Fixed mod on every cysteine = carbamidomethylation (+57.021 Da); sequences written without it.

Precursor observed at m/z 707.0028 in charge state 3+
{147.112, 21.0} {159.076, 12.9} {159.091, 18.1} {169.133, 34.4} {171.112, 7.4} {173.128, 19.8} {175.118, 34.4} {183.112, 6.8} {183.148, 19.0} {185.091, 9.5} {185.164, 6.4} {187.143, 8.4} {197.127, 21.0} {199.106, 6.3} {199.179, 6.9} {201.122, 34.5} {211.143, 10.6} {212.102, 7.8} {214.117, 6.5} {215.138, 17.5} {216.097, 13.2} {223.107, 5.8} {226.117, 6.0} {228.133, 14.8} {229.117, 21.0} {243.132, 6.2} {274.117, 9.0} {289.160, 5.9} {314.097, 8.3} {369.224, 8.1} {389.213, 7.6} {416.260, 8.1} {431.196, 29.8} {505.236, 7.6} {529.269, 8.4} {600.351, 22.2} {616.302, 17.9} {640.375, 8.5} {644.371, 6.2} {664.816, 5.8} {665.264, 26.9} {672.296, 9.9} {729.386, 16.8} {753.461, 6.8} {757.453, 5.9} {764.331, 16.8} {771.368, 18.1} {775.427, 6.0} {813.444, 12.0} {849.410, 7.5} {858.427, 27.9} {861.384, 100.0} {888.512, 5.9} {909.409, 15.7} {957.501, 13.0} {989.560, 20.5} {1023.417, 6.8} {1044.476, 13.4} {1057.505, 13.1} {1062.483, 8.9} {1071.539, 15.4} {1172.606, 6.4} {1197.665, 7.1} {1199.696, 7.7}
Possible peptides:
  MGPTGEVVFGSPVPVCSENR, high
Theoretical neutral mass: 2117.9874 Da
Mass error: -0.4 ppm
Source protein: Thimet oligopeptidase (THOP1, A0A671VJU2)
Residues: 35-54
Organism: Sparus aurata
Residues whose order the peaks leave open: M1-V7, F9-S11, P12-V13, S17-E18
Peak identities:
ion	m/z
y1	175.118
y2	289.160
y7++	431.196
y4	505.236
y5	665.264
b7	672.296
y6	764.331
b8	771.368
y7	861.384
b11-H2O	1044.476
y9	1057.505
b11	1062.483

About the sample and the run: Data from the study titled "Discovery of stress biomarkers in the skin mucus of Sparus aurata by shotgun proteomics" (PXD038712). The biological material was derived from Sparus aurata. Experimental condition: material: skin mucus; treatment: hypoxia. Digest: trypsin. Source instrument: Q Exactive.